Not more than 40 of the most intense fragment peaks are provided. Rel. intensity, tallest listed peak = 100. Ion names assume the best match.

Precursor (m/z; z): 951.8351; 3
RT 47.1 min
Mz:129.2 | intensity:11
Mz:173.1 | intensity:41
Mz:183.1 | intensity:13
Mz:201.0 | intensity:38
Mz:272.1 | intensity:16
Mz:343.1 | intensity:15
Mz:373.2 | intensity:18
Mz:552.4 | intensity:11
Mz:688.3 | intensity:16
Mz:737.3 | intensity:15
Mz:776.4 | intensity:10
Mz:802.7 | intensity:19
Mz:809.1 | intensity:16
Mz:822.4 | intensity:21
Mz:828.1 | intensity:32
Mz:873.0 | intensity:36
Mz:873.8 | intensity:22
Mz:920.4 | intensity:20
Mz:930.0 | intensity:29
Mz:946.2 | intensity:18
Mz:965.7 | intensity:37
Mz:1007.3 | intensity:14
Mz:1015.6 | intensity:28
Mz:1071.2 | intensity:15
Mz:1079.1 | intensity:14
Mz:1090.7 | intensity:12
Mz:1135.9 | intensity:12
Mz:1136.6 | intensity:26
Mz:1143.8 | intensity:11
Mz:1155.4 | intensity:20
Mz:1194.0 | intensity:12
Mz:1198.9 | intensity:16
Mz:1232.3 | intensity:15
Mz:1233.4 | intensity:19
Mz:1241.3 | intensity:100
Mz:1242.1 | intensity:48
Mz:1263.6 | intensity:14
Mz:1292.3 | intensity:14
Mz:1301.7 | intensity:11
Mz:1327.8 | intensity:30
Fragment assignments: y17++ at 873.0; y18++ +N at 930.0; y19++ +A at 965.7; y21++ +QV at 1079.1; y22++ +N at 1136.6; y24++ +PL at 1241.3; y24+++ at 828.1; b2 +TV at 201.0; b3 +A at 272.1; b4 +T at 373.2; y1-H2O at 129.2; y24-H2O++ at 1232.3; b2-H2O at 183.1; a2 at 173.1; y6-NH3 or y13++ at 688.3; precursor-H2O+++ at 946.2
Sequences that fit:
#1 TVATPLNQVANPNSAIFGGAKPREGSEK | 0.90
Elemental formula: C123H201N37O41; Calculated monoisotopic mass: 2852.4781 Da; Intensity explained: 52%; Cleavages seen: 8 of 27

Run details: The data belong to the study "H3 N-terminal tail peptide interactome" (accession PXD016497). Sample: Xenopus laevis. Recorded for this sample: material: egg extract; extract: biotinylated H3.3 N-terminal tail peptide pull-down, streptavidin beads. Digestion enzyme: trypsin. Acquisition details: instrument Orbitrap Fusion, fragmentation HCD. The fragment scans are low resolution (about ±0.5 m/z).